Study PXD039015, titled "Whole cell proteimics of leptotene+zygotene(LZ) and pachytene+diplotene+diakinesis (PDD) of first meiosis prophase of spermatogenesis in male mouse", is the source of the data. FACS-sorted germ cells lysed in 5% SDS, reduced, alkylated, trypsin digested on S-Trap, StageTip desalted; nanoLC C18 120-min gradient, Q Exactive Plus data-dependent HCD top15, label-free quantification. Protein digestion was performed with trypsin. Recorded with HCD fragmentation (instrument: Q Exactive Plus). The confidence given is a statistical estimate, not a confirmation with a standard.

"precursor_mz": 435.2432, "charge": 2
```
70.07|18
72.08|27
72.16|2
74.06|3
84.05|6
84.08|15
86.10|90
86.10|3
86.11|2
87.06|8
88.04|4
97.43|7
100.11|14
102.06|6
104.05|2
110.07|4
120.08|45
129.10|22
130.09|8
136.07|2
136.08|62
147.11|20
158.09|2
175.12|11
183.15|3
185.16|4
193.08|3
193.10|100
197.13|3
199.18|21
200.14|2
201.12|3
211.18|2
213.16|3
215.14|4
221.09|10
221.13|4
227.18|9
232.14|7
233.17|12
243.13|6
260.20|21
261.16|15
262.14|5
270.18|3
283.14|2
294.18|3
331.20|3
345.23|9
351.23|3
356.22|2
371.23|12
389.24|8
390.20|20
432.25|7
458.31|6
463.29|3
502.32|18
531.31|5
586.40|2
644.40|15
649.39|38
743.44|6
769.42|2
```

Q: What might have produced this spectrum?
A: GYFLEIK - 99%

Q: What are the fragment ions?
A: y1+ = 147.11; y2+ = 260.20; y3+ = 389.24; y4+ = 502.32; y5+ = 649.39; b2+ = 221.09; y1-H2O+ = 129.10; y1-NH3+ = 130.09; y3-H2O+ = 371.23; a2+ = 193.10; int. LE-CO = 215.14; int. FL-CO = 233.17; int. LE = 243.13; int. FL = 261.16; int. LEI = 356.22; int. FLE = 390.20; imm. E-H2O = 84.05; imm. K-NH3 = 84.08; imm. L/I = 86.10; imm. E = 102.06; imm. F = 120.08; imm. Y = 136.08

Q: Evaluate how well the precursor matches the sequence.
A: By calculation the m/z is 435.2420, which means an error of +2.7 ppm.

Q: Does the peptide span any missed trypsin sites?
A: Zero missed sites.

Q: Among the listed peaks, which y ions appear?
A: y1, y2, y3, y4 and y5.

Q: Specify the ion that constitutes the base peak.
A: For m/z 193.10, the assignment is a2+: the first 2 residues (GY), charge 1+, minus CO.